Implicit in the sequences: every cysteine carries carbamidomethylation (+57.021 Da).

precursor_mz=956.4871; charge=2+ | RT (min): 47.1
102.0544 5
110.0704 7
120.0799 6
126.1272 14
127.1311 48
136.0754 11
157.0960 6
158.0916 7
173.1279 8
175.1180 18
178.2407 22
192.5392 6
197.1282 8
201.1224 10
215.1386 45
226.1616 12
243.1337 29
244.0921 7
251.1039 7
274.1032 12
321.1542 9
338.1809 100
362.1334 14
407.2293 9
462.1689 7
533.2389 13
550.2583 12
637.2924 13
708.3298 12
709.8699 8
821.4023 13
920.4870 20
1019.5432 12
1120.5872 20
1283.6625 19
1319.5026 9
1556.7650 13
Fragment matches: 175.1180 y1 | 338.1809 y2 | 550.2583 y4 | 637.2924 y5 | 708.3298 y6 | 821.4023 y7 | 920.4870 y8 | 1019.5432 y9 | 1120.5872 y10 | 1283.6625 y11 | 1556.7650 y14 | 243.1337 b2 | 158.0916 y1-NH3 | 321.1542 y2-NH3 | 533.2389 y4-NH3 | 102.0544 a1 | 215.1386 a2 | 173.1279 internal LS-CO | 201.1224 internal LS | 274.1032 internal SAD | 136.0754 imm(Y)
Candidates:
1. ELLSADYTVVIASPDYR (confidence 0.99)
Monoisotopic mass: 1910.9626 Da
Matched intensity: 68%
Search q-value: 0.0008
Source protein: TIR domain-containing protein (KCV87_11985, A0AA45LAI1)
Location: 59-75
Precursor neutral mass: 1910.960 Da

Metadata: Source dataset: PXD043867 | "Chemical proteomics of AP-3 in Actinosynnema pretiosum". Organism: Actinosynnema pretiosum. Sample details: strain: ATCC 31280; material: mycelium cell lysate; genotype: wild type; extract: photoaffinity probe pull-down, streptavidin enrichment; tmt mix: dead-YNE control probe (126) and QG-YNE AP-3 probe (127). Protein digestion was performed with trypsin. The instrument in this experiment was Orbitrap Fusion Lumos; ions were fragmented by HCD.